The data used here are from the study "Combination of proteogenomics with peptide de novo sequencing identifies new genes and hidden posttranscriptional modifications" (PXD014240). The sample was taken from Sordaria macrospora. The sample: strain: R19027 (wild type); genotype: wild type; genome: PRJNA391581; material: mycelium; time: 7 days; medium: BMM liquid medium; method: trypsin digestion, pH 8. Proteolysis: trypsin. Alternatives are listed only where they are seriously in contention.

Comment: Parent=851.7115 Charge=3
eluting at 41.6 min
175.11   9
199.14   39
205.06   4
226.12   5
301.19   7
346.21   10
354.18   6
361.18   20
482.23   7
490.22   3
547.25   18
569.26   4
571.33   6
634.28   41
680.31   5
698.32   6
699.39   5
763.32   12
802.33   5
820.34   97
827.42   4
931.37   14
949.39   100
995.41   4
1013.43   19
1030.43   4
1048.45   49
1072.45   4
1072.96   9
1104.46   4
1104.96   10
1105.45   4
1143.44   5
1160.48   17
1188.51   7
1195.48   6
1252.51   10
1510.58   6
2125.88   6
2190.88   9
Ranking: {"VVFPGAGAGASEGSNGM[Oxidation]VEGESGEGER": "99%"}
Modifications: oxidation on M17 | Theoretical neutral mass: 2552.1085 Da | Precursor mass error: +1.6 ppm | Intensity explained: 80% | Cleavages seen: 15 of 26 | Taxon: Sordaria macrospora | Residues whose order the peaks leave open: P4-A6, G7-A8, G9-E12, G13-N15, G25-R27
Ion assignments:
m/z 199.14: b_2
m/z 205.06: int(GM[Oxidation])
m/z 226.12: int(PGA)
m/z 346.21: b_3
m/z 354.18: int(PGAGA)
m/z 361.18: y_3
m/z 490.22: y_4
m/z 547.25: y_5
m/z 571.33: b_6
m/z 634.28: y_6
m/z 699.39: b_8
m/z 763.32: y_7
m/z 802.33: y_8-18
m/z 820.34: y_8
m/z 931.37: y_9-18
m/z 949.39: y_9
m/z 1030.43: y_10-18
m/z 1048.45: y_10
m/z 1104.46: y_24^2+
m/z 1188.51: y_12-64
m/z 1195.48: y_11
m/z 1252.51: y_12
m/z 1510.58: y_15
m/z 2190.88: y_24-17